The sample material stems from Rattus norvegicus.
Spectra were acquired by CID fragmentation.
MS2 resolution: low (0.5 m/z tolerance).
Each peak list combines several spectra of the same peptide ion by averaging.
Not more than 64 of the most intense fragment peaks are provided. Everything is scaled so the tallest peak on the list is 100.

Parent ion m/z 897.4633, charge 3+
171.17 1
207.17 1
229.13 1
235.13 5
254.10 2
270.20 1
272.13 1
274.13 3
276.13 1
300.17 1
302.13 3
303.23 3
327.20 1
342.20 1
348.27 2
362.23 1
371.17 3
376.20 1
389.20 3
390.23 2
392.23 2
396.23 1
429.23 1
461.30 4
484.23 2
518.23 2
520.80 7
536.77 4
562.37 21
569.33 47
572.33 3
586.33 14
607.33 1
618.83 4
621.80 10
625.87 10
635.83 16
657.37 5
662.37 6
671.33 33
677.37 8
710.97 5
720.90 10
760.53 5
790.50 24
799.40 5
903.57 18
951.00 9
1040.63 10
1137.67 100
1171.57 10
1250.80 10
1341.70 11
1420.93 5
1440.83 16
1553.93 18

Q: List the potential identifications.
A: KTCEEHQLCVVAVLPHILDTGATGR
Conf.: 98%
Close rivals: nothing close

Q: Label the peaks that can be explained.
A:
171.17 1 ?
207.17 1 ?
229.13 1 ?
235.13 5 ?
254.10 2 ?
270.20 1 ?
272.13 1 ?
274.13 3 ?
276.13 1 ?
300.17 1 ?
302.13 3 ?
303.23 3 ?
327.20 1 ?
342.20 1 ?
348.27 2 ?
362.23 1 ?
371.17 3 ?
376.20 1 ?
389.20 3 ?
390.23 2 ?
392.23 2 ?
396.23 1 ?
429.23 1 ?
461.30 4 y5
484.23 2 ?
518.23 2 ?
520.80 7 y10(2+)
536.77 4 b9(2+)
562.37 21 y6
569.33 47 y11(2+)
572.33 3 ?
586.33 14 b10(2+)
607.33 1 ?
618.83 4 ?
621.80 10 ?
625.87 10 y12(2+)
635.83 16 b11(2+)
657.37 5 ?
662.37 6 b12-H2O(2+)
671.33 33 b12(2+)
677.37 8 y7
710.97 5 y14(2+)
720.90 10 b13(2+)
760.53 5 y15(2+)
790.50 24 y8
799.40 5 ?
903.57 18 y9
951.00 9 b17(2+)
1040.63 10 y10
1137.67 100 y11
1171.57 10 b10
1250.80 10 y12
1341.70 11 b12
1420.93 5 y14
1440.83 16 b13
1553.93 18 b14

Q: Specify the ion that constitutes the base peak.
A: m/z 1137.67 = y11; the last 11 residues (PHILDTGATGR), charge 1+.